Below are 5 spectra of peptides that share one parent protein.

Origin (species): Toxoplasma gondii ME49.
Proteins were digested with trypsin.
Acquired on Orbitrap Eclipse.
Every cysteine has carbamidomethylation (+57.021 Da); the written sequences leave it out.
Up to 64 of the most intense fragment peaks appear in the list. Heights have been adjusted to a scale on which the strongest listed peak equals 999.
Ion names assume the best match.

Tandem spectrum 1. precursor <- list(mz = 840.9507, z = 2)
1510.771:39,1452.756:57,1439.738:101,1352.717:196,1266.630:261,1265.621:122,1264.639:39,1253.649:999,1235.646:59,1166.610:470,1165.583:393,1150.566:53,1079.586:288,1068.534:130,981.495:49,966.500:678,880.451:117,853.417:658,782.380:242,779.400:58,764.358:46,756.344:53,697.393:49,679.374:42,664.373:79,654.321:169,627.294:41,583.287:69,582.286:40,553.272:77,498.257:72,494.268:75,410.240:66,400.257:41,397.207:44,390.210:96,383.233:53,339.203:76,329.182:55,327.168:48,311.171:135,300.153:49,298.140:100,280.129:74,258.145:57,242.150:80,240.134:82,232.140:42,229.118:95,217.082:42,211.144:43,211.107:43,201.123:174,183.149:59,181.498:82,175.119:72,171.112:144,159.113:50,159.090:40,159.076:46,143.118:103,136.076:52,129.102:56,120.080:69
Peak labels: 175.119 y1 +R, 232.140 y2 +G, 390.210 y4 +SA, 553.272 y5 +Y, 654.321 y6 +T, 782.380 y7 +Q, 853.417 y8 +A, 966.500 y9 +L, 1079.586 y10 +L, 1166.610 y11 +S, 1253.649 y12 +S, 1352.717 y13 +V, 1439.738 y14 +S, 1510.771 y15 +A, 171.112 b2 +GL, 242.150 b3 +A, 329.182 b4 +S, 1235.646 y12-18, 311.171 b4-18, 410.240 b5-18, 697.393 b8-18, 143.118 a2, 159.076 internal-AS, 201.123 internal-SL, 240.134 internal-ASV-18, 258.145 internal-ASV, 136.076 imm. Y
Rank 1: GLASVSSLLAQTYSAGR
Certainty: confident
Close rivals: none in contention

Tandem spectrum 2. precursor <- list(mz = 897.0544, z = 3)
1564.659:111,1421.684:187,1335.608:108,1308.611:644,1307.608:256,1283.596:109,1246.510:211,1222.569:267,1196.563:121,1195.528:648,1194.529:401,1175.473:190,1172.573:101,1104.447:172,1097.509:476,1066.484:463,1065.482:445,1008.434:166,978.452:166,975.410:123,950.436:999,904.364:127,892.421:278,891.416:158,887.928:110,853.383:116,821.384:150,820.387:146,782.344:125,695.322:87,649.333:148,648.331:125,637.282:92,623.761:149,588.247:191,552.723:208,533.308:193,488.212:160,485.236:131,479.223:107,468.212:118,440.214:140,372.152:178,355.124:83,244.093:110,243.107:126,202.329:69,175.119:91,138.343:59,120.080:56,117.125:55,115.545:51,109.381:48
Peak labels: 175.119 y1 +R, 695.322 y6, 782.344 y7 +S, 853.383 y8 +A, 950.436 y9 +P, 1097.509 y10 +F, 1196.563 y11 +V, 1283.596 y12 +S, 904.364 b8, 975.410 b9 +A, 488.212 b9(2+), 1104.447 b10 +E, 552.723 b10(2+), 1175.473 b11 +A, 588.247 b11(2+), 1246.510 b12 +A, 623.761 b12(2+), 372.152 b6-17(2+), 120.080 imm. F
Rank 1: REDEETSGAEAACSVFPASSCVSSR
Certainty: confident
Close rivals: none in contention

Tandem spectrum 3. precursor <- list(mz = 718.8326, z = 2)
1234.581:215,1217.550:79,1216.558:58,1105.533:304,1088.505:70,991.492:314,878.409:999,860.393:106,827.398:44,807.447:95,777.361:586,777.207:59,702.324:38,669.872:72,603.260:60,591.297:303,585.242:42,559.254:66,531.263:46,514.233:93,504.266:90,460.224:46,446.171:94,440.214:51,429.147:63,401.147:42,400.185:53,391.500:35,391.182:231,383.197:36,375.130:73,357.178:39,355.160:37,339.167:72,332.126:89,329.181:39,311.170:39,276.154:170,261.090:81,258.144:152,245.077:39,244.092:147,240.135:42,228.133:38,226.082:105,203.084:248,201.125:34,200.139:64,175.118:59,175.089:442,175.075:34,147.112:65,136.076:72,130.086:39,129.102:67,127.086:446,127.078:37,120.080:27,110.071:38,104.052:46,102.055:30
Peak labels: 147.112 y1 +K, 276.154 y2 +E, 391.182 y3 +D, 504.266 y4 +L, 591.297 y5 +S, 777.361 y7 +GE, 878.409 y8 +T, 991.492 y9 +L, 1105.533 y10 +N, 1234.581 y11 +E, 203.084 b2 +AM, 332.126 b3 +E, 446.171 b4 +N, 559.254 b5 +L, 129.102 y1-18, 130.086 y1-17, 258.144 y2-18, 702.324 y6-18, 860.393 y8-18, 1088.505 y10-17, 1216.558 y11-18, 1217.550 y11-17, 429.147 b4-17, 175.089 a2, 200.139 internal-NL-28, 201.125 internal-SL, 226.082 internal-EN-18, 228.133 internal-NL, 244.092 internal-EN, 245.077 internal-DE, 261.090 internal-ME, 311.170 internal-NLT-18, 329.181 internal-NLT, 339.167 internal-ENL-18, 357.178 internal-ENL, 375.130 internal-MEN, 102.055 imm. E, 104.052 imm. M
Rank 1: AMENLTGESLDEK
Certainty: confident
Close rivals: none in contention

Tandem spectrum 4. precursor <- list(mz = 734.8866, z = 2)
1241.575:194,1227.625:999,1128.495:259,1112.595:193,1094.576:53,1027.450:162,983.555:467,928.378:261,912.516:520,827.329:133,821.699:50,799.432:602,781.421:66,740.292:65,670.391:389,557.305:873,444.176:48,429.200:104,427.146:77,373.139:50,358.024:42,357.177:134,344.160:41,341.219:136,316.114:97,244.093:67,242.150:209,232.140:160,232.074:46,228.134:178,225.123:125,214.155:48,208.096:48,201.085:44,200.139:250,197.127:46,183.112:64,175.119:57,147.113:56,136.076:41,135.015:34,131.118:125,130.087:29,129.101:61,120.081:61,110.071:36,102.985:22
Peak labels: 175.119 y1 +R, 232.140 y2 +G, 557.305 y5 +PVE, 670.391 y6 +I, 799.432 y7 +E, 912.516 y8 +L, 983.555 y9 +A, 1112.595 y10 +E, 1227.625 y11 +D, 242.150 b2 +LQ, 357.177 b3 +D, 344.160 y3-17, 781.421 y7-18, 1094.576 y10-18, 225.123 b2-17, 214.155 a2, 197.127 internal-PV, 201.085 internal-EA, 244.093 internal-QD, 316.114 internal-DEA, 373.139 internal-QDE, 429.200 internal-DEAL, 444.176 internal-QDEA
Rank 1: LQDEALEIPVEGR
Certainty: confident
Close rivals: none in contention

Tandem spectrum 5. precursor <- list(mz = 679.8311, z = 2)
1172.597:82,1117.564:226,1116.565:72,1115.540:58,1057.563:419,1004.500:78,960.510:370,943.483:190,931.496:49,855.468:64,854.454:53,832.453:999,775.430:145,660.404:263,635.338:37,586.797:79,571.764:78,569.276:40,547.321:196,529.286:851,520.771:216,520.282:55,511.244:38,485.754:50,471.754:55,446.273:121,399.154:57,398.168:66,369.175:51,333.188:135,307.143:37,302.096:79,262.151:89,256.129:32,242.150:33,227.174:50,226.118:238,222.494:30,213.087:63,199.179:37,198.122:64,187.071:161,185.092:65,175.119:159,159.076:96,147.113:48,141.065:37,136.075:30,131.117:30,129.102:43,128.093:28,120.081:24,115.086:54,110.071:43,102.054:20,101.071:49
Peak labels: 175.119 y1 +R, 262.151 y2 +S, 333.188 y3 +A, 446.273 y4 +L, 547.321 y5 +T, 660.404 y6 +L, 775.430 y7 +D, 832.453 y8 +G, 960.510 y9 +Q, 1057.563 y10 +P, 529.286 y10(2+), 1172.597 y11 +D, 586.797 y11(2+), 187.071 b2 +GE, 302.096 b3 +D, 399.154 b4 +P, 943.483 y9-17, 471.754 y9-18(2+), 520.282 y10-18(2+), 520.771 y10-17(2+), 159.076 a2, 185.092 internal-DP-28, 198.122 internal-PQ-28, 213.087 internal-DP, 226.118 internal-PQ, 398.168 internal-DPQG, 101.071 imm. Q, 102.054 imm. E
Rank 1: GEDPQGDLTLASR
Certainty: confident
Close rivals: none in contention

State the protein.
HEAT repeat-containing protein 1 (TGME49_311030, A0A125YY44).